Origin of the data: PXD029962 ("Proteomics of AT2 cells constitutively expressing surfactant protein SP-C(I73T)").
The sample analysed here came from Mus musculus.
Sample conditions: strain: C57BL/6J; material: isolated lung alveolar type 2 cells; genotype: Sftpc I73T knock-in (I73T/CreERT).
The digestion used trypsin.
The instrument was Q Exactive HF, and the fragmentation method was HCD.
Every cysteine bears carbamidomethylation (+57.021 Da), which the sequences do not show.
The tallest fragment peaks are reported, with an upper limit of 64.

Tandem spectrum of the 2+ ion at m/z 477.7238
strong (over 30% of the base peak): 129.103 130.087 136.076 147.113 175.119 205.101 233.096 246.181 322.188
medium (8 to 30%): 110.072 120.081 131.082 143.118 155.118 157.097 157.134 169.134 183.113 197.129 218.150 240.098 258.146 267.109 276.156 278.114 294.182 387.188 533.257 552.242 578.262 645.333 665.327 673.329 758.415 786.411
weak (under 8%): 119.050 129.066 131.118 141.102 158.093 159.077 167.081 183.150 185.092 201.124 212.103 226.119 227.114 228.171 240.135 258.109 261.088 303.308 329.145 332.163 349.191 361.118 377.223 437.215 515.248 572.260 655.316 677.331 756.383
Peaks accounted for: 147.11 = y_1, 218.15 = y_2, 349.19 = y_3, 578.26 = y_5, 677.33 = y_6, 278.11 = b_2, 129.10 = y_1-H2O, 130.09 = y_1-NH3, 201.12 = y_2-NH3, 332.16 = y_3-NH3, 387.19 = y_7-H2O++, 261.09 = b_2-NH3, 329.15 = int. VND, 361.12 = int. NDM, 136.08 = imm Y
Sequences that fit:
- YNVNDMAK | confident, 99%
Modifications: none; Precursor mass error: +5.6 ppm; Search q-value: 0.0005; Source protein: Secretoglobin family 1C member 1 (Scgb1c1, Q7M742); Organism: Mus musculus; Observed mass: 953.433 Da; Order not shown by the fragments: Y1-N2, N4-D5